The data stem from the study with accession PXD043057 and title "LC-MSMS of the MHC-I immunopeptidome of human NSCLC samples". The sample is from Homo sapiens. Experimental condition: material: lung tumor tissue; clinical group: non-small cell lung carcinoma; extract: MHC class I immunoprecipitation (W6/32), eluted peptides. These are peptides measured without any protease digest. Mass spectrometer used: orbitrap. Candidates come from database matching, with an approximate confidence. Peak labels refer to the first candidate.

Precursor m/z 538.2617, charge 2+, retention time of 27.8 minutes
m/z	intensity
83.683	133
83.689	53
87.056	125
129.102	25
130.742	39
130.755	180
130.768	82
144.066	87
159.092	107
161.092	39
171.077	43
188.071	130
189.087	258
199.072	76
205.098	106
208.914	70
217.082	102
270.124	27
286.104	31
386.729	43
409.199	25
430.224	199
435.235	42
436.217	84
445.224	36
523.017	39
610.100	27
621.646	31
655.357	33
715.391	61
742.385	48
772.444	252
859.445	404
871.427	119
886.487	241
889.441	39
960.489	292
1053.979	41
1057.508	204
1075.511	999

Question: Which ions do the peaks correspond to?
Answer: 205.098 (y(1)); 715.391 (y(5)); 859.445 (y(7)); 430.224 (y(7)^2); 960.489 (y(8)); 217.082 (b(2)); 742.385 (b(7)); 871.427 (b(8)); 436.217 (b(8)^2); 199.072 (b(2)-H2O); 286.104 (b(3)-H2O); 189.087 (a(2)); 1075.511 (p); 159.092 (imm. W)

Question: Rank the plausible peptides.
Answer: DTSGPRKEW - 0.99

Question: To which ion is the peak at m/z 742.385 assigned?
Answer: The peak at m/z 742.385 comes from b(7), that is, the first 7 residues (DTSGPRK), charge 1+.

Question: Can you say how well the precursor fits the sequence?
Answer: The error is -0.5 ppm, given a calculated m/z of 538.2620.